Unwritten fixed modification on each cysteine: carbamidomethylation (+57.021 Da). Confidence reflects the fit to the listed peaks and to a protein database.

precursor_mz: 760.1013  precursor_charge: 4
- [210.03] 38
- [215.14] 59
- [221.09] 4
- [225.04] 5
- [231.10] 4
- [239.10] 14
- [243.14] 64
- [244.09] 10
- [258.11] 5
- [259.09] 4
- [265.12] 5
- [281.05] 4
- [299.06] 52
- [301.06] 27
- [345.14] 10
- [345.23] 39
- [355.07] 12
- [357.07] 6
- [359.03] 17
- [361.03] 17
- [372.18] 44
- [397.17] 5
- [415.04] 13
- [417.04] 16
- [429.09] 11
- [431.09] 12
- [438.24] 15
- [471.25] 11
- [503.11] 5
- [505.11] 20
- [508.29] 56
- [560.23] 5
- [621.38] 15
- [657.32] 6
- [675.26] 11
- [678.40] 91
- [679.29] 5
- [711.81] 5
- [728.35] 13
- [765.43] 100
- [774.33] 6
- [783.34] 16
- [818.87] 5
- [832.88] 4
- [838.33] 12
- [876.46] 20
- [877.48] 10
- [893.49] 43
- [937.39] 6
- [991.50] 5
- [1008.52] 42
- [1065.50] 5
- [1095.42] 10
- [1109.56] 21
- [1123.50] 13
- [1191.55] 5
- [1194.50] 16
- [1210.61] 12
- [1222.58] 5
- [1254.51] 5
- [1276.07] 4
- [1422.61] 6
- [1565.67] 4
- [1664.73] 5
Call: LEEVDAAYDAGRCDVYTTDQSGLYGIR
Match probability: 99%
Not ruled out: none found
Molecular formula: C129H197N35O48S; Cleavages seen: 16 of 26; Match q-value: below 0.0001; Precursor neutral mass: 3036.376 Da
Marked peaks: a2 at 215.14, EE-CO internal at 231.10, b2 at 243.14, DQ internal at 244.09, DAA internal at 258.11, EE internal at 259.09, YT internal at 265.12, TDQ internal at 345.14, y3 at 345.23, b3 at 372.18, y8-H2O(2+) at 438.24, b4 at 471.25, y4 at 508.29, y5 at 621.38, b6 at 657.32, y6 at 678.40, b7 at 728.35, y7 at 765.43, b14-H2O(2+) at 774.33, b14(2+) at 783.34, y8-NH3 at 876.46, y8 at 893.49, y9-NH3 at 991.50, y9 at 1008.52, y19-NH3(2+) at 1065.50, y10 at 1109.56, y11 at 1210.61, b14 at 1565.67, b15 at 1664.73

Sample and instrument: The protease here was trypsin. Recorded on Q Exactive.